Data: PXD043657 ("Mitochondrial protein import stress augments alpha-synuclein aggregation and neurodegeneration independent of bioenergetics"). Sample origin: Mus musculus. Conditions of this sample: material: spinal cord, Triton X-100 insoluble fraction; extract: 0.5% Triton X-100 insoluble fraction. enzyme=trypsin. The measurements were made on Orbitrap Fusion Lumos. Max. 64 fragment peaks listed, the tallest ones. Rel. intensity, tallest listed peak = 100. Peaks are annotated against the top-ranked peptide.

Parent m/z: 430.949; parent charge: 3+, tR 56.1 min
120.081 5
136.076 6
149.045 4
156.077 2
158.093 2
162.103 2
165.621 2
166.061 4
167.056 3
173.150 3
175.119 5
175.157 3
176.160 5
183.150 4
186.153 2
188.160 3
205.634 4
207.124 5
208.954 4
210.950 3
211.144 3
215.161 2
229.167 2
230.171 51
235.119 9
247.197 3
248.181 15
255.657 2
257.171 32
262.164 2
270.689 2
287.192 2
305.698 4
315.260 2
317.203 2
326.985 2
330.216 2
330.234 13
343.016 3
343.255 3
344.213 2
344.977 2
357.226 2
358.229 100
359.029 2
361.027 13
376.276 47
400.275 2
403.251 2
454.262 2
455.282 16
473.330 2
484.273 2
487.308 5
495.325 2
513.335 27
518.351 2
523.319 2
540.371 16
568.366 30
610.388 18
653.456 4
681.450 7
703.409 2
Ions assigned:
376.276 → y1
513.335 → y2
257.171 → y2++
610.388 → y3
305.698 → y3++
358.229 → b1
455.282 → b2
568.366 → b3
681.450 → b4
495.325 → y2-H2O
330.234 → a1
540.371 → a3
653.456 → a4
183.150 → internal PL-CO
207.124 → internal PH-CO
211.144 → internal PL
235.119 → internal PH
230.171 → cleaved tag
Leading candidate: (+229.16)-QPLLPHK(+229.16) - 0.99
Modifications: a TMT 6/10/11-plex tag on the N-terminus and a TMT 6/10/11-plex tag on K7
Calculated mass: 1289.8225 Da
Protein match: Solute carrier family 22 member 23 (Slc22a23, Q3UHH2)
Organism: Mus musculus
Order not shown by the fragments: none